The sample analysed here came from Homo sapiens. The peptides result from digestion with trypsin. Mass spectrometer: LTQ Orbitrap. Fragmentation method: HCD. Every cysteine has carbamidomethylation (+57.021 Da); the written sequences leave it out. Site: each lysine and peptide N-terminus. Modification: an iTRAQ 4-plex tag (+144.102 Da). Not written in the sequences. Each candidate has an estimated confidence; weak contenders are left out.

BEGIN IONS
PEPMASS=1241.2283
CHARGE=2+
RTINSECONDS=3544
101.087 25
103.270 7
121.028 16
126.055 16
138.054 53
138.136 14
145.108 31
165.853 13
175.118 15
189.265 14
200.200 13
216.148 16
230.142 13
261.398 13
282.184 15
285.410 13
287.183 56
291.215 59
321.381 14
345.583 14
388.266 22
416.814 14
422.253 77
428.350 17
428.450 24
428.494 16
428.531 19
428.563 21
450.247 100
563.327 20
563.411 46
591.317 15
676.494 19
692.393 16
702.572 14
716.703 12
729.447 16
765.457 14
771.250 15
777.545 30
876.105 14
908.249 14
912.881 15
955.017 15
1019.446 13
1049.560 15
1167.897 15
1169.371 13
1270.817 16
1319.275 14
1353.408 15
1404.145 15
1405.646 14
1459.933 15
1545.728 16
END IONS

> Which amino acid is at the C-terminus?
K (lysine).

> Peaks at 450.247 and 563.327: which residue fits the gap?
The spacing of 113.080 matches leucine or isoleucine (L/I), whose residue mass is 113.084.

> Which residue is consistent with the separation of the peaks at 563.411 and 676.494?
The distance between the peaks is 113.083, which fits the residue mass of leucine or isoleucine (L/I), 113.084.

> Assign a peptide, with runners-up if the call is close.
{"AAYLQETGKPLDETLKK": "near certain"}

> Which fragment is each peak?
- 291.22: y1
- 563.41: y2
- 676.49: y3
- 777.55: y4
- 216.15: b1
- 287.18: b2
- 450.25: b3
- 563.33: b4
- 422.25: a3
- 145.11: intact tag

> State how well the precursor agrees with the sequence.
The mass error is +3.3 ppm, as the calculated m/z is 1241.2241.